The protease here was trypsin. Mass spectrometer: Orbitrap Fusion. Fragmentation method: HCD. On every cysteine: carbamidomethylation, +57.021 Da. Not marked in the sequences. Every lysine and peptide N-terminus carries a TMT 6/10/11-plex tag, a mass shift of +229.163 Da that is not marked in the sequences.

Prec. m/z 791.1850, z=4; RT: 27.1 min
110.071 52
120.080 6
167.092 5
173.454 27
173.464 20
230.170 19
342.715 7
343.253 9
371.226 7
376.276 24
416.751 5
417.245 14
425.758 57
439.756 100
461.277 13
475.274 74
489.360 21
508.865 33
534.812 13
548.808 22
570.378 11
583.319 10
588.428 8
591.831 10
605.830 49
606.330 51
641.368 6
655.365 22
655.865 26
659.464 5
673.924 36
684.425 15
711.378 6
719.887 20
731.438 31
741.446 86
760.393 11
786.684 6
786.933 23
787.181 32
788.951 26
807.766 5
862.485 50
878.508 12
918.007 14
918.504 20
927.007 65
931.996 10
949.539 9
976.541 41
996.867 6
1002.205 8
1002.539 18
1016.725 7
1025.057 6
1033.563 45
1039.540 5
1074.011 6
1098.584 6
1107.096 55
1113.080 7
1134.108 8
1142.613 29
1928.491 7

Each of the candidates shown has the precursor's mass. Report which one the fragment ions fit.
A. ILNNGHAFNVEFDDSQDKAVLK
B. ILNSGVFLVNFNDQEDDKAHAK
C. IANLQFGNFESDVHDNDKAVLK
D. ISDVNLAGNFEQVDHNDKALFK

Choice A (ILNNGHAFNVEFDDSQDKAVLK).

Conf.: very strong, 99%
Fragment ions:
110.07,immonium H
120.08,immonium F
230.17,cleaved tag
343.25,b1
376.28,y1
439.76,b6²⁺
475.27,b7²⁺
489.36,y2
508.87,y5²⁺
548.81,b8²⁺
570.38,b3
588.43,y3
605.83,b9²⁺
606.33,b9²⁺ 13C
655.37,b10²⁺
655.87,b10²⁺ 13C
659.46,y4
673.92,y8²⁺
684.43,b4
711.38,b11-NH3²⁺
719.89,b11²⁺
731.44,y9²⁺
741.45,b5
786.68,parent-H2O⁴⁺
786.93,parent-NH3⁴⁺
787.18,parent-NH3⁴⁺ 13C
788.95,y10²⁺
807.77,y17³⁺
862.49,y11²⁺
878.51,b6
918.01,y12-H2O²⁺
918.50,y12-H2O²⁺ 13C
927.01,y12²⁺
949.54,b7
976.54,y13²⁺
1016.73,y5
1025.06,y14-NH3²⁺
1033.56,y14²⁺
1098.58,y15-NH3²⁺
1107.10,y15²⁺
1134.11,y16-NH3²⁺
1142.61,y16²⁺